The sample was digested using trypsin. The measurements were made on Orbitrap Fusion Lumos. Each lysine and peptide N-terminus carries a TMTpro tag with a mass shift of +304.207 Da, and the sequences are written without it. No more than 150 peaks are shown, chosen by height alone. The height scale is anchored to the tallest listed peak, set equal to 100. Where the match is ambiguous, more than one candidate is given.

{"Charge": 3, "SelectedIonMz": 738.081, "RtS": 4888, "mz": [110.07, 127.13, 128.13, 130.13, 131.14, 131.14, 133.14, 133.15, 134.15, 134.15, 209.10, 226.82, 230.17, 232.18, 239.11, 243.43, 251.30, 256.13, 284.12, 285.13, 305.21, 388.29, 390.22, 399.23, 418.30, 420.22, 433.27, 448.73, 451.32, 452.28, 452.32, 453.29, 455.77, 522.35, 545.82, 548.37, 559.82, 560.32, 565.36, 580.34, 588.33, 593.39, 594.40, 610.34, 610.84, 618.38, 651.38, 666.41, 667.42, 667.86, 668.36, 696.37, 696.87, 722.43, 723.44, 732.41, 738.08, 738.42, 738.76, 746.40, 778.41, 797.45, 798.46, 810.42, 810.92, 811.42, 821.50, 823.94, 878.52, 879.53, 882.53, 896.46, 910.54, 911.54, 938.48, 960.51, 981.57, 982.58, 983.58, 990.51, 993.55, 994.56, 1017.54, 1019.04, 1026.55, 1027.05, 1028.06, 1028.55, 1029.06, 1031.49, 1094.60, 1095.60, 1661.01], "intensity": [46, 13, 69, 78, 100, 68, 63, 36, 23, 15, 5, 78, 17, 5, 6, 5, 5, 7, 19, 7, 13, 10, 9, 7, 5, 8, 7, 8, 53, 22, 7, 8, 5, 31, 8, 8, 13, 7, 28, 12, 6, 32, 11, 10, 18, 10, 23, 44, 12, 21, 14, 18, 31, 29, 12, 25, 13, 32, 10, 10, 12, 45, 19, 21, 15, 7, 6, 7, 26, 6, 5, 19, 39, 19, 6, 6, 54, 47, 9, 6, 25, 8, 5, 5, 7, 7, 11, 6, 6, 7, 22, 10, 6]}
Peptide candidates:
- FITMLAHTDGVEAAK: 99%
Mods: only the fixed ones | Calculated mass: 2211.2219 Da | Matched intensity: 75% | Order not shown by the fragments: none
Fragment annotation:
  451.32 y1
  522.35 y2
  593.39 y3
  722.43 y4
  821.50 y5
  878.52 y6
  993.55 y7
  1094.60 y8
  452.28 b1
  565.36 b2
  666.41 b3
  797.45 b4
  910.54 b5
  981.57 b6
  559.82 b7++
  610.34 b8++
  667.86 b9++
  696.37 b10++
  810.42 b12++
  732.41 precursor-NH3+++
  738.08 precursor+++
  209.10 internal-AH
  239.11 internal-HT
  110.07 Imm-H
  305.21 tag ion
  127.13 reporter
  128.13 reporter
  130.13 reporter
  131.14 reporter
  131.14 reporter
  133.14 reporter
  133.15 reporter
  134.15 reporter
  134.15 reporter
  452.32 y1 13C
  453.29 b1 13C
  560.32 b7++ 13C
  594.40 y3 13C
  667.42 b3 13C
  668.36 b9++ 13C
  696.87 b10++ 13C
  723.44 y4 13C
  798.46 b4 13C
  810.92 b12++ 13C
  811.42 b12++ 13C2
  879.53 y6 13C
  911.54 b5 13C
  982.58 b6 13C
  983.58 b6 13C2
  994.56 y7 13C
  1095.60 y8 13C